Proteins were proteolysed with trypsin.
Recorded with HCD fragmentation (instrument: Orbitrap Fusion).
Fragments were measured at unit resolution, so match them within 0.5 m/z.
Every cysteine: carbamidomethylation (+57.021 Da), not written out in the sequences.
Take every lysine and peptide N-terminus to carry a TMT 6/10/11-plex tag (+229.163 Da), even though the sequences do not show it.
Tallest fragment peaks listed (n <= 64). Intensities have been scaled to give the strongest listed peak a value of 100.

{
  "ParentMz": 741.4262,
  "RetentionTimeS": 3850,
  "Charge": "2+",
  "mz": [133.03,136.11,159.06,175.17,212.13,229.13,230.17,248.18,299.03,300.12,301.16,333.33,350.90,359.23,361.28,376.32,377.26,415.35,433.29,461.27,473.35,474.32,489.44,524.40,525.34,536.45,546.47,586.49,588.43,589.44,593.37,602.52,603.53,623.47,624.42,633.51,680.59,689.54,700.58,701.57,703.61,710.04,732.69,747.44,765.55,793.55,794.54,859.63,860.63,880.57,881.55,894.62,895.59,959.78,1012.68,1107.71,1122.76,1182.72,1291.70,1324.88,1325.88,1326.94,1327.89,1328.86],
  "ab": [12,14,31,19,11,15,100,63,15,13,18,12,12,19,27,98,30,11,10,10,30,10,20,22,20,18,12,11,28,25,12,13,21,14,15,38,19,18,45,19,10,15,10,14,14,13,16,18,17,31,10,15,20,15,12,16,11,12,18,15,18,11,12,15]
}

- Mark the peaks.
  - 376.32: y1
- 588.43: y3
- 689.54: y4
- 859.63: y6
- 361.28: b1
- 524.40: b2
- 623.47: b3
- 680.59: b4
- 793.55: b5
- 894.62: b6
- 473.35: y2-H2O
- 333.33: a1
- 765.55: a5
- 732.69: parent-H2O++
- 136.11: imm Y
- 377.26: y1 isotope
- 474.32: y2-H2O isotope

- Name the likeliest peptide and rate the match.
  MYVGLTPDK 0.99

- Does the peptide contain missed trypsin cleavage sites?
  Zero missed sites.

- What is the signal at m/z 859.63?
  m/z 859.63, ion y6, the last 6 residues (GLTPDK), charge 1+.

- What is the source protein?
  DNA topoisomerase 3-alpha (TOP3A, Q13472), residues 549 to 557.

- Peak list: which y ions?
  y1, y3, y4 and y6.